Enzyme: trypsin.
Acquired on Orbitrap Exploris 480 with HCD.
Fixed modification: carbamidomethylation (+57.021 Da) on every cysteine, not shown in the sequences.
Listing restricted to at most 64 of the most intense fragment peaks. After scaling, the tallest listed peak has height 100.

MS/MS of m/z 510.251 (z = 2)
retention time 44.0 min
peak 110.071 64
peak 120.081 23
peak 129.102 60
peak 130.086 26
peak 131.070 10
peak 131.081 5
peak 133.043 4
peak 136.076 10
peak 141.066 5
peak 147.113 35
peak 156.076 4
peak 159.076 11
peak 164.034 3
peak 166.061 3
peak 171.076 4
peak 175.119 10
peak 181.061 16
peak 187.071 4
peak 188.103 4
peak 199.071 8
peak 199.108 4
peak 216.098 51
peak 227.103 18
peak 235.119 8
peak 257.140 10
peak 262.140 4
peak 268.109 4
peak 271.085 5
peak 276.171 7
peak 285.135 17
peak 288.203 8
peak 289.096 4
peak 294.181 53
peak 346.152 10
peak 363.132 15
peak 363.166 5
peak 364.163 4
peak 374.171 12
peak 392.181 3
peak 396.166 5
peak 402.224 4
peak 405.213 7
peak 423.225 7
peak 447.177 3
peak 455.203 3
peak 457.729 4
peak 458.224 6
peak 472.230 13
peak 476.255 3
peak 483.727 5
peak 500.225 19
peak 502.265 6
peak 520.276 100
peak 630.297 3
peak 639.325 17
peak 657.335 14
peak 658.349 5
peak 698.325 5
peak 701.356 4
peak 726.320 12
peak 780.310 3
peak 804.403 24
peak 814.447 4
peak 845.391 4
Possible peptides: {"SQFHPEFK": "99%"}
Formula: C48H66N12O13 | Share of listed intensity explained: 78% | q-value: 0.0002 | Source protein: CTP synthase (pyrG, A0A857DP54) | Protein positions: 506-513 | Species: Dehalobacter restrictus | Measured neutral mass: 1018.487 Da | Order not shown by the fragments: S1-Q2
Annotation: y4 (520.276), imm. H (110.071), y1-H2O (129.102), y2 (294.181), b2 (216.098), y1 (147.113), y1-NH3 (130.086), y6 (804.403), imm. F (120.081), b4 (500.225), int. PE (227.103), y5-H2O (639.325), int. FH (285.135), y5 (657.335), a4 (472.230), b6 (726.320), int. PEF (374.171), int. FH-CO (257.140), int. HPE-H2O (346.152), b2-NH3 (199.071), int. HP (235.119), y2-H2O (276.171), y3-H2O (405.213), y3 (423.225), y7-NH3^2+ (458.224), y4-H2O (502.265), b3 (363.166), a6 (698.325), y7-H2O^2+ (457.729), a2 (188.103), int. PE-CO (199.108), int. HPE (364.163)